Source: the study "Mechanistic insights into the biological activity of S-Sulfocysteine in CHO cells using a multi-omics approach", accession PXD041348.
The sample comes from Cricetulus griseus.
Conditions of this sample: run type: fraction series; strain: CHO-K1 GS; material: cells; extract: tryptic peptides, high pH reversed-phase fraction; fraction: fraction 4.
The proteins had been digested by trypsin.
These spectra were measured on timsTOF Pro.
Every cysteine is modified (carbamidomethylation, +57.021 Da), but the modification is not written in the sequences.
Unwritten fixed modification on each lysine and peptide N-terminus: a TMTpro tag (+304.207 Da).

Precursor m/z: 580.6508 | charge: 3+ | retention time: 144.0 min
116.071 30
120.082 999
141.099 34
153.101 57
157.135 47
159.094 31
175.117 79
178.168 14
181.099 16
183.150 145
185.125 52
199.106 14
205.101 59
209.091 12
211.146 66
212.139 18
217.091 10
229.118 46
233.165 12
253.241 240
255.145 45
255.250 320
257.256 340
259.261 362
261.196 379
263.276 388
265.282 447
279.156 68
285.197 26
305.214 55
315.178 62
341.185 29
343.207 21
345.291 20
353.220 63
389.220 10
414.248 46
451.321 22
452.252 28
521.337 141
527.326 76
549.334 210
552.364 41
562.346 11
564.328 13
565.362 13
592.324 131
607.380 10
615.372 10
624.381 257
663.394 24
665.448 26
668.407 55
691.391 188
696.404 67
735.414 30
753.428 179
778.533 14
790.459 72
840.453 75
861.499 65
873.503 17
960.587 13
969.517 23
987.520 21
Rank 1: PFFGFSEPLAAPR
Chance of being right: 99%
Mods: only the fixed ones
Calculated mass: 1738.9367 Da
Share of listed intensity explained: 38%
Backbone bonds with an ion: 10 of 12
Source protein: Ubiquitin-like modifier-activating enzyme 1 (Uba1, G3IBG3)
Location: 932-944
Organism: Cricetulus griseus
Peptide ends: one end was not made by the enzyme
Stretches of unproven order: P1-F2, A11-P12
Assigned peaks:
mz,ion
175.117,y1 +R
343.207,y3 +AP
414.248,y4 +A
527.326,y5 +L
624.381,y6 +P
840.453,y8 +SE
549.334,b2 +PF
696.404,b3 +F
753.428,b4 +G
987.520,b6 +FS
255.145,y2-NH3
735.414,b4-H2O
969.517,b6-H2O
521.337,a2
668.407,a3
353.220,internal-PLAA
120.082,imm(F)
305.214,whole tag